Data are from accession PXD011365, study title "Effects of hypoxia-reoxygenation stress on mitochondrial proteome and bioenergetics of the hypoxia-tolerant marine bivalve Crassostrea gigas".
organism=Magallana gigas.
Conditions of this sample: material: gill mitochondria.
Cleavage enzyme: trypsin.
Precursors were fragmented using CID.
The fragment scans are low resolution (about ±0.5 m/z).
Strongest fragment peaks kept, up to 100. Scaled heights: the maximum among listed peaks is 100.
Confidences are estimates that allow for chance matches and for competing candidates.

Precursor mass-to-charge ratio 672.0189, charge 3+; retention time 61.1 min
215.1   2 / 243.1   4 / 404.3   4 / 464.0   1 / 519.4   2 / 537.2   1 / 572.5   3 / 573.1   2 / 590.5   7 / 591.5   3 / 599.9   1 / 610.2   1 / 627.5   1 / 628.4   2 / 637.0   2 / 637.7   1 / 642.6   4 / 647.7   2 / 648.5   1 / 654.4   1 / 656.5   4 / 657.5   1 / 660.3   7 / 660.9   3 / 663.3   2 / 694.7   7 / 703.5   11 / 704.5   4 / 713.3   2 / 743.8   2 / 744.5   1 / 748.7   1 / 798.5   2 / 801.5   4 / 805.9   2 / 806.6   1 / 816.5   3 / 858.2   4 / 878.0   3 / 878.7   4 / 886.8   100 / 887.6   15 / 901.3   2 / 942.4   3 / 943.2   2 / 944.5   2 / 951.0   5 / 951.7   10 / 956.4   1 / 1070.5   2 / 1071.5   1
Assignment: LEGNNVDEAKQILADSGLK, very strong
Mods: none
Calculated mass: 2013.0378 Da
Explained intensity: 64%
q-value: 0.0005
Annotated peaks: a2 = 215.1; b2 = 243.1; y4 = 404.3; y5 = 519.4; y6 = 590.5; y6 iso1 = 591.5; b12^2 = 656.5; y13^2 = 694.7; y7 = 703.5; y7 iso1 = 704.5; y8 = 816.5; y16^2 = 858.2; y17^2 = 886.8; b9 = 942.4; y9 = 944.5; y18^2 = 951.0